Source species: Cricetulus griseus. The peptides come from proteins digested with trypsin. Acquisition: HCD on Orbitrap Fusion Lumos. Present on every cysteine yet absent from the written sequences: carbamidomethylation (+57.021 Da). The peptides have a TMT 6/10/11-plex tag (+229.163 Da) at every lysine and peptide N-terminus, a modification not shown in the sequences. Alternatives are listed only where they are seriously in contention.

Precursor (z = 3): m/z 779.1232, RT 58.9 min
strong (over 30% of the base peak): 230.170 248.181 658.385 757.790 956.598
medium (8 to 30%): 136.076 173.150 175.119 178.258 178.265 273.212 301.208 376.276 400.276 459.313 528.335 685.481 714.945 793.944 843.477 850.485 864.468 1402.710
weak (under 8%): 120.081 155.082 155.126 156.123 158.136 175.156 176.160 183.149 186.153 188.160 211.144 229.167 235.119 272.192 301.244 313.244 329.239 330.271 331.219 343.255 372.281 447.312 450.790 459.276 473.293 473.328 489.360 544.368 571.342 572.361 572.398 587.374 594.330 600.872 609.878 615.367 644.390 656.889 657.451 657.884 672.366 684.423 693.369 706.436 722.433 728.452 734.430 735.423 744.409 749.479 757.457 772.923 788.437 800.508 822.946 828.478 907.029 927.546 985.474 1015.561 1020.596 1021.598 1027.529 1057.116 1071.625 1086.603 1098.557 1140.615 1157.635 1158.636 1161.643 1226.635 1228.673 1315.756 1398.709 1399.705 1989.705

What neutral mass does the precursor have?
Neutral mass: 2334.348 Da; formula: (m/z − 1.00728) × 3.

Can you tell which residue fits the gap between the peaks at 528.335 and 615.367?
The spacing of 87.032 matches serine (S), whose residue mass is 87.032.

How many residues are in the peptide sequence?
Residues: 15.

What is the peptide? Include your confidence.
  AVQSLDKN(deam)GVDLLM(ox)K (confidence 0.99)

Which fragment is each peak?
m/z 376.28: y1
m/z 749.48: y4
m/z 1020.60: y7
m/z 301.21: b1
m/z 400.28: b2
m/z 528.34: b3
m/z 615.37: b4
m/z 728.45: b5
m/z 843.48: b6
m/z 600.87: b7^2
m/z 1315.76: b8
m/z 658.39: b8^2
m/z 793.94: b11^2
m/z 850.49: b12^2
m/z 907.03: b13^2
m/z 459.31: y2-64
m/z 572.40: y3-64
m/z 685.48: y4-64
m/z 800.51: y5-64
m/z 956.60: y7-64
m/z 1071.63: y8-64
m/z 273.21: a1
m/z 372.28: a2
m/z 587.37: a4
m/z 757.79: parent-64^3
m/z 230.17: whole tag